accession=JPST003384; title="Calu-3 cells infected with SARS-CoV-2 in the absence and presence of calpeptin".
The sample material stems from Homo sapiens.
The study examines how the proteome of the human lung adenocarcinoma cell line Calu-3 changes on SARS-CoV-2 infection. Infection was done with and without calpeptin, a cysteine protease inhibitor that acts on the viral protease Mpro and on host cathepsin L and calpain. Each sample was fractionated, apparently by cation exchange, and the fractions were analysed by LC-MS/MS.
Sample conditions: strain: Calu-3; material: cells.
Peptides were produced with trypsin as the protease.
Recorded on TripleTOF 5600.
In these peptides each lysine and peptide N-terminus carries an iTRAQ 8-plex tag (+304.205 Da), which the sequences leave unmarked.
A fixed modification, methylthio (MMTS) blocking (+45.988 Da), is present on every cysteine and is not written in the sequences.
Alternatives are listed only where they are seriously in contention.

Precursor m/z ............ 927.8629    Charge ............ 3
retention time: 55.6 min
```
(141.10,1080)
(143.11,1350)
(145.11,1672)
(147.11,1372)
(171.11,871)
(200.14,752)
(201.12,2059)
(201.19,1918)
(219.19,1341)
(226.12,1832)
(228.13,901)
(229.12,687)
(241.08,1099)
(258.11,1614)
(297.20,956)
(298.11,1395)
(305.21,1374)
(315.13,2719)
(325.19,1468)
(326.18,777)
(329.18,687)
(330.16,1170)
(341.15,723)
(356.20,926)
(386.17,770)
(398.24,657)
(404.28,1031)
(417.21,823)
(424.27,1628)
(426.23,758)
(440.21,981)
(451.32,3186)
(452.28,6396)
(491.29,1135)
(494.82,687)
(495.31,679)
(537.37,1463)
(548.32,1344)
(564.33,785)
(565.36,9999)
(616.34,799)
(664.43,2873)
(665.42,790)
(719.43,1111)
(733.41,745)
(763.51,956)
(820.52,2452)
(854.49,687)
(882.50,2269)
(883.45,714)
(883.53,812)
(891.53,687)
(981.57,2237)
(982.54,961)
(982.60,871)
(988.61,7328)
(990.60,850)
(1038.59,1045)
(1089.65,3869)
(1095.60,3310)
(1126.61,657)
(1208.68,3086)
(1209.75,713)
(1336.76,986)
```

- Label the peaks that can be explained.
  201.12 VT internal, 226.12 PAG internal, 228.13 GGI internal, 258.11 QE internal, 305.21 cleaved tag, 315.13 QEG internal, 329.18 GAVT internal, 386.17 QEGA internal, 417.21 PGYV internal, 451.32 y1+, 452.28 b1+, 494.82 y7++, 537.37 a2+, 565.36 b2+, 664.43 y3+, 719.43 b4+, 763.51 y4+, 820.52 y5+, 882.50 b5+, 981.57 b6+, 988.61 y7+, 1038.59 b7+, 1089.65 y8+, 1095.60 b8+, 1208.68 b9+, 1336.76 b10+

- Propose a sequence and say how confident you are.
  FLPGYVGGIQEGAVTPAGVVNK - 0.99

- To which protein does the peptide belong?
  7-dehydrocholesterol reductase (DHCR7, Q9UBM7), residues 121 to 142.